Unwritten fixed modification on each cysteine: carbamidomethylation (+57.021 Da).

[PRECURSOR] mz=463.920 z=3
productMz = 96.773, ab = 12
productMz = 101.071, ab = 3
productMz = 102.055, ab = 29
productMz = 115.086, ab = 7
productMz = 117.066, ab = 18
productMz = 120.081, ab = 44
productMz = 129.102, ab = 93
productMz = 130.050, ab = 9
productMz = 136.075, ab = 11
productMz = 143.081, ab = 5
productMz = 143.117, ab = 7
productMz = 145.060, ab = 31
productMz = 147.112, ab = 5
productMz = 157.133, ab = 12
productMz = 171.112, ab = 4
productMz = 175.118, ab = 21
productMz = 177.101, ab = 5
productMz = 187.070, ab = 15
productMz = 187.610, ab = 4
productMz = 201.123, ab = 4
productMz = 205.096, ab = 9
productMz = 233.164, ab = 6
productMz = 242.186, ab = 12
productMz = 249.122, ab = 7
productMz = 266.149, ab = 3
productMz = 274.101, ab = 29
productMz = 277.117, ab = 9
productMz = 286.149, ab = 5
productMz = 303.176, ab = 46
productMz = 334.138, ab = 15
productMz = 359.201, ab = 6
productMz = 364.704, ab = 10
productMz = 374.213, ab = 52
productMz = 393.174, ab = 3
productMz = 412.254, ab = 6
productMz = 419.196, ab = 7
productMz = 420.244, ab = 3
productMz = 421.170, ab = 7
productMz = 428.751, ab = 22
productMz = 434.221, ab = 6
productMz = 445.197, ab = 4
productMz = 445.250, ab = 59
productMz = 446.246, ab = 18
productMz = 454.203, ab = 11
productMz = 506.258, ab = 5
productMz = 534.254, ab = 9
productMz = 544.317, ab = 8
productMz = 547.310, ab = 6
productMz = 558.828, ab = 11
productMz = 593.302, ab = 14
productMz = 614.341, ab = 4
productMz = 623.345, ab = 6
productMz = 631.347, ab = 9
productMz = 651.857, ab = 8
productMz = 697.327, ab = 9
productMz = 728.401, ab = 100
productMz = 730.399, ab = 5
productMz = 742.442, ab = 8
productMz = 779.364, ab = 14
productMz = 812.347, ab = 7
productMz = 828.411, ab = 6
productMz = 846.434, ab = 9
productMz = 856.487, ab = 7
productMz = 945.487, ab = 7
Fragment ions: y1 +R = 175.118; y3 +GA = 303.176; y4 +A = 374.213; y4++ = 187.610; y5 +A = 445.250; y6 +V = 544.317; y7 +S = 631.347; y8 +P = 728.401; y8++ = 364.704; y9 +K = 856.487; y9++ = 428.751; y11++ +FL = 558.828; y12++ +E = 623.345; y13++ +G = 651.857; b2 +SG = 145.060; b3 +E = 274.101; b4 +F = 421.170; b5 +L = 534.254; b8 +KPS = 846.434; y3-NH3 = 286.149; y12-H2O++ = 614.341; a2 = 117.066; a4 = 393.174; a5 = 506.258; int. AA-CO = 115.086; int. AA = 143.081; int. VA-CO = 143.117; int. VA = 171.112; int. GE = 187.070; int. LK = 242.186; int. EF-CO = 249.122; int. EF = 277.117; int. GEF = 334.138; int. KPSV = 412.254; E immonium = 102.055; F immonium = 120.081
Peptide: SGEFLKPSVAAGAR - secure, 99%
Modifications: none | Theoretical neutral mass: 1388.7412 Da | Intensity explained: 68% | Cleavages seen: 12 of 13 | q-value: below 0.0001

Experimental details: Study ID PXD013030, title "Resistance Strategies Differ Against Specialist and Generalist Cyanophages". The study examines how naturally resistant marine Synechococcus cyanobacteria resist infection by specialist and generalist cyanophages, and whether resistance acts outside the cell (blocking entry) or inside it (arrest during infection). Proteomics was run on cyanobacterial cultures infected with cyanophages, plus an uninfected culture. Sample conditions: organism: Synechococcus; treatment: cyanophage infection. The peptides result from digestion with trypsin. How were the spectra acquired? On Q Exactive, using HCD.